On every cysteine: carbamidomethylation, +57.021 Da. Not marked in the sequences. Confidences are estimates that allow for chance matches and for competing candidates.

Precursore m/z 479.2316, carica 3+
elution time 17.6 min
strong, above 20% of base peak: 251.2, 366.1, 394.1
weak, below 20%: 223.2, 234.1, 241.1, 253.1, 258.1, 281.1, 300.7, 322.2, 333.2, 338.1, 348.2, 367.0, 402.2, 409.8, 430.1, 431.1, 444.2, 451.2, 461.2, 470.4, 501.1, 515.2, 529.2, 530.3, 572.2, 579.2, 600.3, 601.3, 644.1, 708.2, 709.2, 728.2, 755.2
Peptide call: RAMAVAQEQEM(ox)R, probability 99%
Modifications: oxidation on M11
Formula: C56H98N20O20S2
Precursor error: +1.5 ppm
Intensity explained: 18%
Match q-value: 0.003
Protein match: Flotillin-like protein FloA (floA, P54466)
Location: 255-266
Protein's organism: Bacillus subtilis
Precursor neutral mass: 1434.673 Da
Residues the ladder does not order: R1-A4, E10-R12
Peak labels: 451.2: y3 | 529.2: b5 | 430.1: b4 | 600.3: b6 | 708.2: y5 | 530.3: b5 M+1 | 579.2: y4 | 601.3: b6 M+1 | 431.1: b4 M+1 | 709.2: y5 M+1

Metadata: Sample origin: Bacillus subtilis subsp. subtilis NCIB 3610 = ATCC 6051 = DSM 10. Conditions of this sample: strain: NCIB 3610; material: pellicle biofilm cells; time: 32 h. The sample was digested using trypsin. Precursors were fragmented using HCD. Fragment m/z values are accurate only to about 0.5.